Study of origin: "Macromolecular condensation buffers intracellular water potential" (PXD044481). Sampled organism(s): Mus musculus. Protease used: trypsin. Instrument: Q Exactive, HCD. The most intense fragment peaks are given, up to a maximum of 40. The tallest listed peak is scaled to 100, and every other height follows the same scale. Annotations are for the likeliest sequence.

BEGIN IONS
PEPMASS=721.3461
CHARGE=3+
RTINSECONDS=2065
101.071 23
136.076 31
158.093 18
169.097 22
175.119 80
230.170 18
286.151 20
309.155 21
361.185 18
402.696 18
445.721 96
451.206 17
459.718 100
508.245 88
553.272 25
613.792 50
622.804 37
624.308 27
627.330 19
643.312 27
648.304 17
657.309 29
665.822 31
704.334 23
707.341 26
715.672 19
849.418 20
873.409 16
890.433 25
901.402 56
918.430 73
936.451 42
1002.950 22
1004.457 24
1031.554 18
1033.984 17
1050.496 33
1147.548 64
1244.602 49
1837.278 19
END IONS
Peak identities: y1 = 175.119 | y4 = 553.272 | y5 = 624.308 | y6++ = 361.185 | y7 = 849.418 | y8 = 936.451 | y9 = 1050.496 | y10 = 1147.548 | y11 = 1244.602 | y11++ = 622.804 | b4++ = 402.696 | b5 = 918.430 | b5++ = 459.718 | b6++ = 508.245 | b8++ = 613.792 | b9++ = 657.309 | y1-NH3 = 158.093 | y2-NH3 = 286.151 | y6-NH3 = 704.334 | b3-NH3 = 627.330 | b5-NH3 = 901.402 | b5-NH3++ = 451.206 | b9-H2O++ = 648.304 | a5 = 890.433 | parent-NH3+++ = 715.672 | internal PA = 169.097 | internal NPP = 309.155 | imm Q = 101.071 | imm Y = 136.076 | cleaved tag = 230.170
ID: (tmt)-EREC(cam)NPPNSQPASYQR
Probability correct: 99%
Other candidates: none
Share of listed intensity explained: 78% | Protein: Peptidyl-prolyl cis-trans isomerase G (Ppig, A2AR02) | Stretches of unproven order: E1-C4, S13-Q15